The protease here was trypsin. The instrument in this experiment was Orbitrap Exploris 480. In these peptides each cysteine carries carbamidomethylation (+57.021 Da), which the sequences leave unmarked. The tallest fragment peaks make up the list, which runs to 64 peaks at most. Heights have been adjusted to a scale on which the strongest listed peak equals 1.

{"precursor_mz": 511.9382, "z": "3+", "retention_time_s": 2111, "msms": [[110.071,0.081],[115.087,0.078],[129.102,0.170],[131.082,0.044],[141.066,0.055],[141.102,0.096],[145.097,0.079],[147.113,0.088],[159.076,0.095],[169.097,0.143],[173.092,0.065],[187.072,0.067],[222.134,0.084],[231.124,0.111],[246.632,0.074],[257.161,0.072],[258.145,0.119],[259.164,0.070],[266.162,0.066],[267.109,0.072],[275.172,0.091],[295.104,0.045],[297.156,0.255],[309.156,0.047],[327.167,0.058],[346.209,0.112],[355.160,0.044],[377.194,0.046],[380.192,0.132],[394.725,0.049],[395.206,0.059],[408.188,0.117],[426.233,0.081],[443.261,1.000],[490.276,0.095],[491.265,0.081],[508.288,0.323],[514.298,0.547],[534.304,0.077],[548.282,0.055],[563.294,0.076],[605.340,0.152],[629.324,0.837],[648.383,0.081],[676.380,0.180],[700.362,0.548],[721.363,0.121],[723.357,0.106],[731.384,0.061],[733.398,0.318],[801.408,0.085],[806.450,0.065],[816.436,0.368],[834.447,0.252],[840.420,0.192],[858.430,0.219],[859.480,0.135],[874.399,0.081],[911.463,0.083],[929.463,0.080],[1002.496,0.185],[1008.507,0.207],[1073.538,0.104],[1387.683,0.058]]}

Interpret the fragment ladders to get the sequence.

At charge 3+, a precursor m/z of 511.9382 gives a neutral mass of 1532.793 Da.

y series, read from the C-terminus, starting from water plus a proton (19.018):
y1 147.113: +128.095 = K
y2 275.172: +128.059 = Q
y3 346.209: +71.037 = A
y4 443.261: +97.052 = P
y5 514.298: +71.037 = A
y6 629.324: +115.026 = D
y7 700.362: +71.038 = A
y8 801.408: +101.046 = T
y9 858.430: +57.022 = G
y10 929.463: +71.033 = A
Difference between MH+ and the last y ion: 604.34 = an unresolved gap

b series | from N-terminus | start H+ (1.007):
b2 266.162: +265.155 = possibly H + K (order not shown)
b3 395.206: +129.044 = E
b4 508.288: +113.082 = L/I
b5 605.340: +97.052 = P
b6 676.380: +71.040 = A
b7 733.398: +57.018 = G
b8 834.447: +101.049 = T
b? 1387.683: +553.236 = an unresolved gap
Interval from the last b ion to the full peptide (MH+ less H2O): 128.11 = K

Partial sequence: <gap 265.155>ELPAGTADAPAQK. Mass does not tell L from I, so L stands for either.

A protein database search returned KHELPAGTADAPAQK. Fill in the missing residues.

265.155 Da is KH, whose residues add up to 265.154.
Calculated mass 1532.795 Da; observed 1532.793 Da.

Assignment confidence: very strong, 99%
Assignments:
110.071,imm. H
129.102,y1-H2O
131.082,internal GT-CO
141.066,internal GT-H2O
141.102,internal PA-CO
145.097,internal TA-CO
147.113,y1
159.076,internal GT
169.097,internal PA
173.092,internal TA
187.072,internal AD
222.134,y4++
257.161,y2-H2O
258.145,y2-NH3
266.162,b2
267.109,internal HE
275.172,y2
297.156,internal PAQ
327.167,internal PAGT
346.209,y3
355.160,internal ADAP
377.194,b3-H2O
380.192,internal HEL
395.206,b3
426.233,y4-NH3
443.261,y4
490.276,b4-H2O
491.265,b4-NH3
508.288,b4
514.298,y5
605.340,b5
629.324,y6
648.383,a6
676.380,b6
700.362,y7
733.398,b7
801.408,y8
806.450,a8
816.436,b8-H2O
834.447,b8
840.420,y9-H2O
858.430,y9
911.463,y10-H2O
929.463,y10
1002.496,b10-H2O
1008.507,y11-H2O
1073.538,b11-H2O
1387.683,b14